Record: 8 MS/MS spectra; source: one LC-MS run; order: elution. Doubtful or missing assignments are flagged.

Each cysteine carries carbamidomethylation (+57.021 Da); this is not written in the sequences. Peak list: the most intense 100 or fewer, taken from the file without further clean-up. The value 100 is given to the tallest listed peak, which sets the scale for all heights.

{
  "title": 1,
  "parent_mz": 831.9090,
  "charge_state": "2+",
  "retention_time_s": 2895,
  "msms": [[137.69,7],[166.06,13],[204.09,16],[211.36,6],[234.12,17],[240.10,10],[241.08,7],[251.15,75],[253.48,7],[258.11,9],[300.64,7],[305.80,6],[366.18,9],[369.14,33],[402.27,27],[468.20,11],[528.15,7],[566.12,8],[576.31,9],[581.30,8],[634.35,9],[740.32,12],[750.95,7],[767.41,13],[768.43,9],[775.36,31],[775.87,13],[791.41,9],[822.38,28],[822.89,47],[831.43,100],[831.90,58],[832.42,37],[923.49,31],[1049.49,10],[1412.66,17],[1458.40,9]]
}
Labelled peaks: {"402.27": "y4", "923.49": "y9", "1412.66": "y14", "775.36": "y15^2 +H", "251.15": "b2 +IH", "366.18": "b3 +D", "740.32": "b7", "831.90": "precursor^2", "775.87": "y15^2+i"}
Interpretation: IHDGSTEPATHN[+0.9840]ALAK
ID confidence: more likely than not, 80%

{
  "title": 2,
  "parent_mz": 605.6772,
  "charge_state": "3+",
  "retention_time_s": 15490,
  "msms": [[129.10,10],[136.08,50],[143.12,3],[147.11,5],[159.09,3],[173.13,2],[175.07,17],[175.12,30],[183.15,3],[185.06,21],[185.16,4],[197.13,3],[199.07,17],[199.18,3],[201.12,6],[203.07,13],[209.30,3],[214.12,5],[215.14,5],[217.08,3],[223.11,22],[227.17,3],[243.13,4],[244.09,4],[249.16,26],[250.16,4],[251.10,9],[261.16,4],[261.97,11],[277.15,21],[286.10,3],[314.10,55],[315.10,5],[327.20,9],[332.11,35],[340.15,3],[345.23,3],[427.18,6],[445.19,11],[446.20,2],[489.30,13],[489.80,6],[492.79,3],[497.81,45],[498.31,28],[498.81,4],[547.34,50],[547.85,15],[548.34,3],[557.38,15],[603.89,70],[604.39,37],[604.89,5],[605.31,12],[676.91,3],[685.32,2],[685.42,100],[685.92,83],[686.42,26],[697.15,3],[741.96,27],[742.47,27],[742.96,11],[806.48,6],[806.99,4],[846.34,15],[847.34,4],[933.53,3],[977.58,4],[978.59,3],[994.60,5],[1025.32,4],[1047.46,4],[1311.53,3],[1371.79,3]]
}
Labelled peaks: {"175.12": "y1 +R", "497.81": "y9^2", "547.34": "y10^2 +V", "603.89": "y11^2 +I", "685.42": "y12^2 +Y", "741.96": "y13^2 +L", "806.48": "y14^2 +E", "203.07": "b2 +DS", "332.11": "b3 +E", "445.19": "b4 +L", "977.58": "y9-NH3", "489.30": "y9-NH3^2", "676.91": "y12-NH3^2", "185.06": "b2-H2O", "314.10": "b3-H2O", "427.18": "b4-H2O", "175.07": "a2", "197.13": "internal-VP", "199.07": "internal-SE-H2O", "215.14": "internal-EL-CO", "217.08": "internal-SE", "243.13": "internal-EL", "249.16": "internal-LY-CO", "277.15": "internal-LY", "136.08": "imm(Y)", "250.16": "internal-LY-CO+i", "315.10": "b3-H2O+i", "446.20": "b4+i", "489.80": "y9-NH3^2+i", "498.31": "y9^2+i", "498.81": "y9^2+2i", "547.85": "y10^2+i", "548.34": "y10^2+2i", "604.39": "y11^2+i", "604.89": "y11^2+2i", "685.92": "y12^2+i", "686.42": "y12^2+2i", "742.47": "y13^2+i", "742.96": "y13^2+2i", "806.99": "y14^2+i", "978.59": "y9-NH3+i"}
Interpretation: DSELYIVPSGIRPVLR picked at isotope +1
ID confidence: highly likely, 90%

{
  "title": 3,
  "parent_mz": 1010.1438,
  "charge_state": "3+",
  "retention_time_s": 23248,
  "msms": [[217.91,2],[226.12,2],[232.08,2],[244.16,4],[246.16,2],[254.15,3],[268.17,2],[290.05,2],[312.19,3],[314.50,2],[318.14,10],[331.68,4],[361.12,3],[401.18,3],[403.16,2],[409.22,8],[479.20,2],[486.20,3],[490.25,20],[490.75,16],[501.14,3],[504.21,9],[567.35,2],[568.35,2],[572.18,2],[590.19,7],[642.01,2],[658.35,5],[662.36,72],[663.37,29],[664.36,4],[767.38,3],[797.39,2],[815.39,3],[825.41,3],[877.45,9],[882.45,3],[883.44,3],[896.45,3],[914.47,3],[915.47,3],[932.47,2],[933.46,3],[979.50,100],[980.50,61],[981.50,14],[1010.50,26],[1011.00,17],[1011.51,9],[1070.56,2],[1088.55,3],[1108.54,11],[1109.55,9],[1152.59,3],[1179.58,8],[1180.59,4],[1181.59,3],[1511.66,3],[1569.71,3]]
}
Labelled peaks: {"246.16": "y2 +AR", "409.22": "y3 +Y", "662.36": "y6 +PGV", "331.68": "y6^2", "825.41": "y7 +Y", "882.45": "y8 +G", "979.50": "y9 +P", "490.25": "y9^2", "1108.54": "y10 +E", "1179.58": "y11 +A", "1511.66": "y14 +N[+0.9840]GC", "932.47": "b9", "1088.55": "b11 +GV", "403.16": "b4-H2O", "504.21": "b5-H2O", "815.39": "b8-H2O", "914.47": "b9-H2O", "1070.56": "b11-H2O", "254.15": "internal-PGV", "312.19": "internal-PTL", "318.14": "internal-PGY", "361.12": "internal-CAE", "567.35": "internal-PTLVGV", "490.75": "y9^2+i", "663.37": "y6+i", "883.44": "y8+i", "980.50": "y9+i", "981.50": "y9+2i", "1109.55": "y10+i", "1180.59": "y11+i", "1181.59": "y11+2i"}
Interpretation: FDGTTPTLVGVVSWGN[+0.9840]GCAEPGYPGVYAR
ID confidence: highly likely, 90%

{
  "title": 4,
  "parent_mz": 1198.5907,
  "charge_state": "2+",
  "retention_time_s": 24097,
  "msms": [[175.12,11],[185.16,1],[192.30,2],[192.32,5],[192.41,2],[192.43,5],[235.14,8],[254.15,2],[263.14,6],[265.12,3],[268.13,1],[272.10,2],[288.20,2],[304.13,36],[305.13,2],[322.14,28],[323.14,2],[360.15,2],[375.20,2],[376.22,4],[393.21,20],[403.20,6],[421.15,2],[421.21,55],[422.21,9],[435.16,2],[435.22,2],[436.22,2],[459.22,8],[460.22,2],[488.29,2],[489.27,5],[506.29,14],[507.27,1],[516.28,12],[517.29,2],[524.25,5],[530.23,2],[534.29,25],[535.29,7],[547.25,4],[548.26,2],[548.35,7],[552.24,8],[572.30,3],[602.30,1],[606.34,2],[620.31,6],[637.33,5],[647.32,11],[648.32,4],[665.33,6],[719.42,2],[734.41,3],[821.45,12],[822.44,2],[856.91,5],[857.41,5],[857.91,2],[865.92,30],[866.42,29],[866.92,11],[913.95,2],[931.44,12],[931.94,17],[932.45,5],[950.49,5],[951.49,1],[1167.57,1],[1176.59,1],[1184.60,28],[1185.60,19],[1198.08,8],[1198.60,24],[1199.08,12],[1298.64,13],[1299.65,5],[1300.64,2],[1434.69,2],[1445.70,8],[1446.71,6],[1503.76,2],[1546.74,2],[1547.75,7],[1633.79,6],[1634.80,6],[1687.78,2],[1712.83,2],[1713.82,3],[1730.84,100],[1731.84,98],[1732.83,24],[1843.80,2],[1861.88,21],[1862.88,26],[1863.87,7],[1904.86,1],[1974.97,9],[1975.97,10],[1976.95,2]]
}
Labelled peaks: {"175.12": "y1 +R", "288.20": "y2 +L", "548.35": "y4 +FL", "734.41": "y6 +GE", "821.45": "y7 +S", "950.49": "y8 +E", "1184.60": "y10 +PH", "1298.64": "y11 +N", "1546.74": "y13 +TF", "1633.79": "y14 +S", "1730.84": "y15 +P", "865.92": "y15^2", "1861.88": "y16 +M", "931.44": "y16^2", "1974.97": "y17 +I", "322.14": "b3 +GTY", "421.21": "b4 +V", "534.29": "b5 +I", "665.33": "b6 +M", "1167.57": "y10-NH3", "1712.83": "y15-H2O", "1713.82": "y15-NH3", "856.91": "y15-H2O^2", "304.13": "b3-H2O", "403.20": "b4-H2O", "516.28": "b5-H2O", "647.32": "b6-H2O", "393.21": "a4", "506.29": "a5", "637.33": "a6", "1198.08": "precursor^2", "235.14": "internal-YV-CO", "263.14": "internal-YV", "265.12": "internal-TY", "376.22": "internal-YVI", "547.25": "internal-PSTFN", "305.13": "b3-H2O+i", "323.14": "b3+i", "422.21": "b4+i", "517.29": "b5-H2O+i", "648.32": "b6-H2O+i", "857.41": "y15-H2O^2+i", "857.91": "y15-H2O^2+2i", "866.42": "y15^2+i", "866.92": "y15^2+2i", "931.94": "y16^2+i", "932.45": "y16^2+2i", "951.49": "y8+i", "1185.60": "y10+i", "1299.65": "y11+i", "1300.64": "y11+2i", "1547.75": "y13+i", "1634.80": "y14+i", "1731.84": "y15+i", "1732.83": "y15+2i", "1862.88": "y16+i", "1863.87": "y16+2i", "1975.97": "y17+i", "1976.95": "y17+2i"}
Interpretation: GTYVIMPSTFNPHESGEFLLR picked at isotope +1
ID confidence: almost certain, 99%

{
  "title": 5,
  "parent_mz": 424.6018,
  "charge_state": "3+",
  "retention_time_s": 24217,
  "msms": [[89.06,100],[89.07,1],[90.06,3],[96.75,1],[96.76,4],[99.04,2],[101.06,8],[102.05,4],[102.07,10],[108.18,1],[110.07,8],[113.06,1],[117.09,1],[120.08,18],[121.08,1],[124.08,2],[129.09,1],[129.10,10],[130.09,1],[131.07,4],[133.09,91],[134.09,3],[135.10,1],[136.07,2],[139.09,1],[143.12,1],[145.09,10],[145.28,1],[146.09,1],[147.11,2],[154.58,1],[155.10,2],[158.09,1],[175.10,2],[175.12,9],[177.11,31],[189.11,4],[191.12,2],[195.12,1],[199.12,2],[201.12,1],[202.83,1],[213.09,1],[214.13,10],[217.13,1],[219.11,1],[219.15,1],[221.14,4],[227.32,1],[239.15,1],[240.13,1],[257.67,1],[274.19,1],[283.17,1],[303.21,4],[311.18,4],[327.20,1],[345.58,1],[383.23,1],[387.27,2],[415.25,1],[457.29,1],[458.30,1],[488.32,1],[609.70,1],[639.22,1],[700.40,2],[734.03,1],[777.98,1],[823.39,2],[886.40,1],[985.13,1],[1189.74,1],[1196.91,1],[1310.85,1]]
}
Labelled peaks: {"175.12": "y1 +R", "274.19": "y2 +V", "387.27": "y3 +L", "458.30": "y4 +A", "488.32": "b4", "700.40": "b6 +PD", "158.09": "y1-NH3", "383.23": "y7-H2O^2", "120.08": "imm(F)", "121.08": "imm(F)+i"}
Interpretation: KVIFPDLALVR picked at isotope +1
ID confidence: highly likely, 90%

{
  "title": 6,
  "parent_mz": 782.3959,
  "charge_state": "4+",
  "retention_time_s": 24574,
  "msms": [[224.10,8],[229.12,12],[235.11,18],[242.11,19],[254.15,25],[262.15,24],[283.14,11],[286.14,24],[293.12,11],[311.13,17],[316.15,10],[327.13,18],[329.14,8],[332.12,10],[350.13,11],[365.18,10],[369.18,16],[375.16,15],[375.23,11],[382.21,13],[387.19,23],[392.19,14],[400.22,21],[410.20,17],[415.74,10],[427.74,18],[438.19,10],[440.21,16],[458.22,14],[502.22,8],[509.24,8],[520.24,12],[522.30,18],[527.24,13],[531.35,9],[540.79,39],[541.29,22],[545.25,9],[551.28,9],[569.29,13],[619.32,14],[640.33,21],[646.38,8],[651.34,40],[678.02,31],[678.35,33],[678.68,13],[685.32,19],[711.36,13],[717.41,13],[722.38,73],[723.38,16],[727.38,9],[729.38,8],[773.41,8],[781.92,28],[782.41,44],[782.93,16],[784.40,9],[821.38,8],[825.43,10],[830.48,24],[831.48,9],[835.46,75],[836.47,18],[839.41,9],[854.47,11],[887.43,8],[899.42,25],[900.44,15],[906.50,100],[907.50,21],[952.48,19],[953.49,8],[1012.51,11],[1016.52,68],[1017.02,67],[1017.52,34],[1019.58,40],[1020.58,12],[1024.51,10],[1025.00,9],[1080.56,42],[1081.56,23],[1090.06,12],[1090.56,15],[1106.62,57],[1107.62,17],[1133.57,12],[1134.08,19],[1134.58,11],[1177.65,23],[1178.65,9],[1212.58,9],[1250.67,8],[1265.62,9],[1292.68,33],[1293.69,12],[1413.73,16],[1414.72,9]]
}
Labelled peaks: {"531.35": "y5", "646.38": "y6 +D", "717.41": "y7 +A", "854.47": "y8 +H", "427.74": "y8^2", "1080.56": "y10 +PE", "540.79": "y10^2", "1250.67": "y12 +GI", "1413.73": "y13 +Y", "825.43": "y15^2 +HV", "1016.52": "y19^2", "678.02": "y19^3", "1090.06": "y20^2 +F", "1133.57": "y21^2 +S", "242.11": "b3 +GPS", "329.14": "b4 +S", "224.10": "b3-H2O", "311.13": "b4-H2O", "410.20": "b5-H2O", "254.15": "internal-PGV", "286.14": "internal-GLD", "316.15": "internal-DSL", "332.12": "internal-DFS-H2O", "350.13": "internal-DFS", "387.19": "internal-ADSL", "619.32": "internal-PGVEHV", "541.29": "y10^2+i", "678.35": "y19^3+i", "678.68": "y19^3+2i", "1017.02": "y19^2+i", "1017.52": "y19^2+2i", "1081.56": "y10+i", "1090.56": "y20^2+i", "1134.08": "y21^2+i", "1134.58": "y21^2+2i"}
Interpretation: GPSSVGLDFSFPGVEHVYGIPEHADSLALK picked at isotope +1
ID confidence: almost certain, 99%

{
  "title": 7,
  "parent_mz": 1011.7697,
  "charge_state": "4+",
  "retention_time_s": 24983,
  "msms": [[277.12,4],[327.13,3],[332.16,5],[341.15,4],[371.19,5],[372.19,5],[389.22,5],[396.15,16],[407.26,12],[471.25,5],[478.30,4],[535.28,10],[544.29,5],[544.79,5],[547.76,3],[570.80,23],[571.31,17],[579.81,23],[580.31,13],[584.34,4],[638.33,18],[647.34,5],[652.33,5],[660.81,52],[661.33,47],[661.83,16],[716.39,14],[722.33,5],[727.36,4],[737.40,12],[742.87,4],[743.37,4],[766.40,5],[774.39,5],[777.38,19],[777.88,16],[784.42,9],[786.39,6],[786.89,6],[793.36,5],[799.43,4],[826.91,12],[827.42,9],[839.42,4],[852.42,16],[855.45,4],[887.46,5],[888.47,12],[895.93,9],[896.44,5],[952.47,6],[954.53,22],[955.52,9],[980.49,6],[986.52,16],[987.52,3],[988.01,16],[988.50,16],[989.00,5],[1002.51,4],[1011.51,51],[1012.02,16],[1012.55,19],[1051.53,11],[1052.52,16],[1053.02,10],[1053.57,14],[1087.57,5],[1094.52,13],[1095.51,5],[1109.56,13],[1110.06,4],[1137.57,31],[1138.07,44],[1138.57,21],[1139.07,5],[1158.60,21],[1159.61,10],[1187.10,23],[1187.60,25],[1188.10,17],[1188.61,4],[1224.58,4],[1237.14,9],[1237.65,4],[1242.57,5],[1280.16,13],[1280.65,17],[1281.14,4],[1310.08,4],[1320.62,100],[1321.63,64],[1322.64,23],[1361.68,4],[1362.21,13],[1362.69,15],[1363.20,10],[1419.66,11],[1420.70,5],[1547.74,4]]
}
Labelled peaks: {"407.26": "y3 +FIK", "478.30": "y4 +A", "638.33": "y5 +C", "737.40": "y6 +V", "852.42": "y7 +D", "980.49": "y8 +Q", "1094.52": "y9 +N", "547.76": "y9^2", "1320.62": "y11 +PE", "660.81": "y11^2", "1419.66": "y12 +V", "774.39": "y13^2 +K", "895.93": "y15^2 +NE", "952.47": "y16^2 +L", "988.01": "y17^2 +A", "1052.52": "y18^2 +E", "1137.57": "y20^2 +GL", "1187.10": "y21^2 +V", "1280.16": "y23^2 +SV", "1361.68": "y24^2 +Y", "887.46": "b8", "986.52": "b9 +V", "1087.57": "b10 +T", "544.29": "b10^2", "1158.60": "b11 +A", "579.81": "b11^2", "742.87": "b13^2 +YY", "786.39": "b14^2 +S", "1362.21": "b25^2", "535.28": "b10-H2O^2", "570.80": "b11-H2O^2", "652.33": "b12-H2O^2", "777.38": "b14-H2O^2", "826.91": "b15-H2O^2", "827.42": "b15-NH3^2", "1011.51": "precursor^4", "327.13": "internal-YY", "341.15": "internal-PEN", "371.19": "internal-GLEA", "372.19": "internal-NEK", "389.22": "internal-PYK", "471.25": "internal-NEKV", "716.39": "internal-PYKDLV", "544.79": "b10^2+i", "571.31": "b11-H2O^2+i", "580.31": "b11^2+i", "743.37": "b13^2+i", "777.88": "b14-H2O^2+i", "786.89": "b14^2+i", "888.47": "b8+i", "896.44": "y15^2+i", "987.52": "b9+i", "1053.02": "y18^2+i", "1095.51": "y9+i", "1138.07": "y20^2+i", "1138.57": "y20^2+2i", "1139.07": "y20^2+3i", "1159.61": "b11+i", "1187.60": "y21^2+i", "1188.10": "y21^2+2i", "1188.61": "y21^2+3i", "1280.65": "y23^2+i", "1321.63": "y11+i"}
Interpretation: AAQPYKDLVTAYYSVVGLEALNEKVPENQDVCAFIK picked at isotope +1
ID confidence: almost certain, 99%

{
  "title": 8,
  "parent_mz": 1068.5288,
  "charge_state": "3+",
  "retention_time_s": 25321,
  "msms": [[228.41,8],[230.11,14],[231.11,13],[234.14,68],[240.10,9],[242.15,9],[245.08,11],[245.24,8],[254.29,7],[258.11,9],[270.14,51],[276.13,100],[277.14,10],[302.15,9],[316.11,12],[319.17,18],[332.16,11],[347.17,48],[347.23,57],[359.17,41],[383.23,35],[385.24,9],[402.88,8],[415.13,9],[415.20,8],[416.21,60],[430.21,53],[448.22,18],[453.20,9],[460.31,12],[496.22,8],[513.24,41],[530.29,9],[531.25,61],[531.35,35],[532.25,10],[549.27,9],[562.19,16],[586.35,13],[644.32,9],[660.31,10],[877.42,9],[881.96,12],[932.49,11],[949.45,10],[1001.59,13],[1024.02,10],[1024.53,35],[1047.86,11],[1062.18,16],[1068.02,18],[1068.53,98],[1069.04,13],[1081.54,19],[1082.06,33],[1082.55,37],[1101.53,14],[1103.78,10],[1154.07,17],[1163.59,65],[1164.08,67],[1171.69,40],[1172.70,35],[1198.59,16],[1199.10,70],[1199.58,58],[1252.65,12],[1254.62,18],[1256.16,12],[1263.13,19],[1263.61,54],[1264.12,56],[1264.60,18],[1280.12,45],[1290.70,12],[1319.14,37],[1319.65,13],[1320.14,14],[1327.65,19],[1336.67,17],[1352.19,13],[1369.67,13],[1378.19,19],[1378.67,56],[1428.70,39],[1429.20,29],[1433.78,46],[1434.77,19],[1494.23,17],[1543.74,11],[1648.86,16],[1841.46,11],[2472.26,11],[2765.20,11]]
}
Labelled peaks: {"234.14": "y2 +SK", "347.23": "y3 +L", "460.31": "y4 +I", "531.35": "y5 +A", "1001.59": "y9", "1171.69": "y11 +GL", "586.35": "y11^2", "1433.78": "y13 +FD", "881.96": "y16^2 +DDV", "1024.02": "y19^2 +NAV", "1081.54": "y20^2 +D", "1198.59": "y22^2 +AY", "1263.13": "y23^2 +E", "276.13": "b3 +AGF", "347.17": "b4 +A", "448.22": "b5 +T", "549.27": "b6 +T", "1154.07": "y21-H2O^2", "1254.62": "y23-NH3^2", "430.21": "b5-H2O", "531.25": "b6-H2O", "319.17": "a4", "1062.18": "precursor-NH3^3", "385.24": "internal-AILS", "1199.10": "y22^2+i"}
Interpretation: AGFATTQEAYDNAVDDVFDGLNKVEAILSK picked at isotope +2
ID confidence: more likely than not, 65%
Other possibilities: AGFATTQEAYDN[+0.9840]AVDDVFDGLNKVEAILSK picked at isotope +1 (less likely, 20%); AGFATTQ[+0.9840]EAYDNAVDDVFDGLNKVEAILSK picked at isotope +1 (less likely, 10%)
The 1 Da shift has two readings: isotope or deamidation.

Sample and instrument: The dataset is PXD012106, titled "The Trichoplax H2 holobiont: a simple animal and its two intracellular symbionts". The material is from Trichoplax sp. H2. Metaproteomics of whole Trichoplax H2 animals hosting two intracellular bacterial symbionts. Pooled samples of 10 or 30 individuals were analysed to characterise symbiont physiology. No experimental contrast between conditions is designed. The sample: material: whole animals. The digesting enzyme was trypsin. The spectra come from Q Exactive, and fragmentation was by HCD.